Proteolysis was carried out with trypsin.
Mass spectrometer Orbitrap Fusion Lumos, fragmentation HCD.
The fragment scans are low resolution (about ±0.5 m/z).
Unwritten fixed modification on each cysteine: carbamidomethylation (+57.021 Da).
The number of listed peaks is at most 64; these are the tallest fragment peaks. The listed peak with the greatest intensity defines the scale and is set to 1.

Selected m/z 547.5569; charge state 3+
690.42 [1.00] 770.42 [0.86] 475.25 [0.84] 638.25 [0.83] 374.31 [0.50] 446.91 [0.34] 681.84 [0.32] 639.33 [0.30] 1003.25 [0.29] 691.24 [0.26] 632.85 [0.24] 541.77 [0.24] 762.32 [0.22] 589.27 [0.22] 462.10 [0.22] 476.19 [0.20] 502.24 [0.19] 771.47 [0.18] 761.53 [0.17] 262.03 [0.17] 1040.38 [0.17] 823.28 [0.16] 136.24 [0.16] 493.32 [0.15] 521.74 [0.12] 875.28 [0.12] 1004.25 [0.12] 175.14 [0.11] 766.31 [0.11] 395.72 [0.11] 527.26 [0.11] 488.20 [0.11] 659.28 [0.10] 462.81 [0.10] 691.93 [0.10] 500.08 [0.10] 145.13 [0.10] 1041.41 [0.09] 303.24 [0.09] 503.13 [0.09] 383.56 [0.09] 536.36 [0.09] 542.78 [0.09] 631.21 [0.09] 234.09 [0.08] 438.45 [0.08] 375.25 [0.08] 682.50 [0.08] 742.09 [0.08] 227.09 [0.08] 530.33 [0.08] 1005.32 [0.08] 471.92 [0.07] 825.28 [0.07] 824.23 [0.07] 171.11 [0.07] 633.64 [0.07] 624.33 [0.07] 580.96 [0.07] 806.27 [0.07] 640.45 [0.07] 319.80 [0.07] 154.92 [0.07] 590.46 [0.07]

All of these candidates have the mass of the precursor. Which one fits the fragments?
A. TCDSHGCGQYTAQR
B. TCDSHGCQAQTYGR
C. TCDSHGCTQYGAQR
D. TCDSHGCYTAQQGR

A, namely TCDSHGCGQYTAQR. The counts of b and y ions that match are 19 for A, 9 for B, 10 for C and 10 for D.

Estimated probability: 99%
Ion assignments:
m/z 175.14: y(1)
m/z 234.09: a(2)
m/z 262.03: b(2)
m/z 303.24: y(2)
m/z 319.80: y(5)++
m/z 374.31: y(3)
m/z 375.25: y(3) isotope
m/z 475.25: y(4)
m/z 476.19: y(4) isotope
m/z 493.32: b(9)-H2O++
m/z 502.24: b(9)++
m/z 541.77: precursor-H2O+++
m/z 589.27: y(10)++
m/z 632.85: y(11)++
m/z 638.25: y(5)
m/z 639.33: y(5) isotope
m/z 690.42: y(12)++
m/z 766.31: y(6)
m/z 770.42: y(13)++
m/z 806.27: y(7)-NH3
m/z 823.28: y(7)
m/z 824.23: y(7) isotope
m/z 875.28: b(8)
m/z 1003.25: b(9)
m/z 1004.25: b(9) isotope
m/z 1040.38: y(9)
m/z 1041.41: y(9) isotope